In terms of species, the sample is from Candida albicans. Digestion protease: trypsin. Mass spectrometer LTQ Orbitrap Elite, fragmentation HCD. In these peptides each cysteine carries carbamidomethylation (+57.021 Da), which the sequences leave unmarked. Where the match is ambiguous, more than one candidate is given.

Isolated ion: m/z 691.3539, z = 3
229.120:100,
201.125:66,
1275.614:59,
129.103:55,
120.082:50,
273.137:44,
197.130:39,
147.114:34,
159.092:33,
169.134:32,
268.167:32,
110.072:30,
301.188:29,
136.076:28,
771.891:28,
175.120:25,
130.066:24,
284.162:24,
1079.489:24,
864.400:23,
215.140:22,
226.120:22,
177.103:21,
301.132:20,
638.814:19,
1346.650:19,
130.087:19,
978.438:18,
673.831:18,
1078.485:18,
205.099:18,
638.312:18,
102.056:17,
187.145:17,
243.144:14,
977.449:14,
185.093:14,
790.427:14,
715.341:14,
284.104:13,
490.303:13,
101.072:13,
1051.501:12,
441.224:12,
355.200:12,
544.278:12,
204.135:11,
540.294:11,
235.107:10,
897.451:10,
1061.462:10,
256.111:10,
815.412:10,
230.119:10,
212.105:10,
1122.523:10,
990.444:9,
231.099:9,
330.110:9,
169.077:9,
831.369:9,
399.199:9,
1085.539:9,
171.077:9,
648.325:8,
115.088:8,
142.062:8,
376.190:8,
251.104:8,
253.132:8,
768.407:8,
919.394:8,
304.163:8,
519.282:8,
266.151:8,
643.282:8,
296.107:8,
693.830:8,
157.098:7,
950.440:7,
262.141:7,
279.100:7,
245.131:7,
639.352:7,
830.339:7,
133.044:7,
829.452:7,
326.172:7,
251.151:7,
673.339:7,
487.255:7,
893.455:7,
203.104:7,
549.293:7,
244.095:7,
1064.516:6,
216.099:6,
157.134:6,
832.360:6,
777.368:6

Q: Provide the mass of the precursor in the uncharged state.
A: Neutral mass: 2071.040 Da; formula: (m/z − 1.00728) × 3.

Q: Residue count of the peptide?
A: Its length is 19 residues.

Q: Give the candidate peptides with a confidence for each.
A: VEITSPVAPNSISEEKEDK, 0.99

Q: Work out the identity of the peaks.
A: y1 +K (147.114), y2 +D (262.141), y4 +KE (519.282), y5 +E (648.325), y6 +E (777.368), y7 +S (864.400), y9 +SI (1064.516), y11 +PN (1275.614), y11++ (638.312), y12 +A (1346.650), y12++ (673.831), y14++ +PV (771.891), y15++ +S (815.412), b2 +VE (229.120), y1-H2O (129.103), y1-NH3 (130.087), b17-NH3++ (897.451), a2 (201.125), SPV-H2O internal (266.151), PVA internal (268.167), SPV internal (284.162), SPVA internal (355.200), imm. E (102.056), y11++ isotope (638.814)
Probable second peptide in the scan: NWTFDGNGPNEK [z=2] - b2 (301.132), y4 (487.255), y5 (544.278), y7 (715.341), y10 (1078.485)